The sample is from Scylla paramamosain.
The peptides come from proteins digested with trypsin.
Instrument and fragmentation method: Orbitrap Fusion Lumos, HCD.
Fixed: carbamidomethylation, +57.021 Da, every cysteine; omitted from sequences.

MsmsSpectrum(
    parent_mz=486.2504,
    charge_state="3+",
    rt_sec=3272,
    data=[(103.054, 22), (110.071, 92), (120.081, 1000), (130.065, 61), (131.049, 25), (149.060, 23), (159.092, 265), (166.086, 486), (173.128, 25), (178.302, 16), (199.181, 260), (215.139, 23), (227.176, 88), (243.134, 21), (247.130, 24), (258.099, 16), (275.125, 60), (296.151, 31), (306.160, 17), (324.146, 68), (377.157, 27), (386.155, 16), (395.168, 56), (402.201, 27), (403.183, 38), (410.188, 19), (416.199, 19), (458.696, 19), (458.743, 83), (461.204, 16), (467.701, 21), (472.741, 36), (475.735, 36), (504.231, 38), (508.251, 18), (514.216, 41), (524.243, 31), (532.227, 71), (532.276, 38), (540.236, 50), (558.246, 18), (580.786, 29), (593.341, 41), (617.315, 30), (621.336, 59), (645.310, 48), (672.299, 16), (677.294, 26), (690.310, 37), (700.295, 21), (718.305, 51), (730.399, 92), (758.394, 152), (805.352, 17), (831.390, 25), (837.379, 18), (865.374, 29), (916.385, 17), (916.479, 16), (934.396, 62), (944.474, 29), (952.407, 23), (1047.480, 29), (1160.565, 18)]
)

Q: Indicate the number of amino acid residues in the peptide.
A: 11 residues in total.

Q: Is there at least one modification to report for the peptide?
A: No, none.

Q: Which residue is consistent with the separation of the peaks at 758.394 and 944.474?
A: Gap of 186.080 observed, consistent with residue mass 186.079 for tryptophan (W).

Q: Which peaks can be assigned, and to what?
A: imm H (110.071), imm F (120.081), imm W (159.092), y1 (166.086), a2 (199.181), int(LE-CO) (215.139), b2 (227.176), int(LE) (243.134), int(HH-CO) (247.130), int(HH) (275.125), int(HW-CO) (296.151), int(HW) (324.146), int(EQH-H2O) (377.157), int(EQH) (395.168), int(QHH) (403.183), int(HHW) (461.204), b7^2 (472.741), int(LEQH) (508.251), int(EQHH) (532.227), int(HWFS) (558.246), b9-H2O^2 (580.786), a5 (593.341), b5 (621.336), a6 (730.399), b6 (758.394), a7 (916.479), b7 (944.474), b9-H2O (1160.565)

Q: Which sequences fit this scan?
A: LLEQHHWFSLF
Confidence: 0.98

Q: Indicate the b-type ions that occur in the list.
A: b2, b5, b6 and b7.

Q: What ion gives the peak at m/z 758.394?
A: At m/z 758.394 the ion is b6, which denotes the first 6 residues (LLEQHH), charge 1+.

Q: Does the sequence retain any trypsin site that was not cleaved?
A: No site was missed.

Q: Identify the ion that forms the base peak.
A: The signal at m/z 120.081 corresponds to imm F, namely the immonium ion of phenylalanine.